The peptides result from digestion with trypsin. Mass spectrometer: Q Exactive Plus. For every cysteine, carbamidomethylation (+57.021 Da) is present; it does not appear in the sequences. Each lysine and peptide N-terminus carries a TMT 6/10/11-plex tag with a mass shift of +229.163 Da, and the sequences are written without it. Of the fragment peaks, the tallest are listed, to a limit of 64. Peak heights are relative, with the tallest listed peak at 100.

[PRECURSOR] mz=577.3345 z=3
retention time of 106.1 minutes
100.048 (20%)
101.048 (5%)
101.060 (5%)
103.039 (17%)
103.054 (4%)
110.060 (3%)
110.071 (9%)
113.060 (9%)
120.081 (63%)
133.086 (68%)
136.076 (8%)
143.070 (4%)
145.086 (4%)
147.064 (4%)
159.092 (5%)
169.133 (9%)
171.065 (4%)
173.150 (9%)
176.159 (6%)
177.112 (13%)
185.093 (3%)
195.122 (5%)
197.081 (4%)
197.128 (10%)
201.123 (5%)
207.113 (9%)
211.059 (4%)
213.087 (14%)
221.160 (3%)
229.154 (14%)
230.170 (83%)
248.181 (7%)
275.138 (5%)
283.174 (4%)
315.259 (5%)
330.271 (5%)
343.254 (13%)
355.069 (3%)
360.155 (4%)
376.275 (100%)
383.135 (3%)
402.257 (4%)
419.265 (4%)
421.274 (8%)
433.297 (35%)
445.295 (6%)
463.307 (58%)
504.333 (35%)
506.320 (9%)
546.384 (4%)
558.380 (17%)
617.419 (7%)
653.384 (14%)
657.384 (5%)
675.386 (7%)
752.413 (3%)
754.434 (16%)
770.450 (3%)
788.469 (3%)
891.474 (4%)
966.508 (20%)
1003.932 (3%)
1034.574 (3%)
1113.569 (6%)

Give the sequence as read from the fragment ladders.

The precursor m/z of 577.3345 at charge 3+ translates to a neutral mass of 1728.982 Da.

y-ion ladder, read starting at the C-terminus, from H2O plus a proton (19.018):
y1 376.275: +357.257 = K(+229.16)
y2 433.297: +57.022 = G
y3 504.333: +71.036 = A
y4 617.419: +113.086 = L/I
What is left from the last y ion to MH+: 1112.57 = residues not identified by this step

b ladder as read from the N-terminus, with a proton (1.007) as the base:
b1 343.254: +342.247 = L/I with the terminal +229.16
b2 506.320: +163.066 = Y
b3 653.384: +147.064 = F
b4 754.434: +101.050 = T
b6 966.508: +212.074 = a gap consistent with D + P
b7 1113.569: +147.061 = F

Sequence with mass gaps: LYFT[212.074 Da]FLAGK. L is written for L/I.

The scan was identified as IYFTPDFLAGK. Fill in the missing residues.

212.074 Da is PD, whose residues add up to 212.080.
The whole peptide comes to 1728.986 Da, against 1728.982 measured.

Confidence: 99%
What each peak is: 376.275 (y1) | 433.297 (y2) | 504.333 (y3) | 617.419 (y4) | 343.254 (b1) | 506.320 (b2) | 653.384 (b3) | 754.434 (b4) | 966.508 (b6) | 1113.569 (b7) | 315.259 (a1) | 360.155 (internal PDF) | 120.081 (imm(F)) | 136.076 (imm(Y)) | 230.170 (tag ion)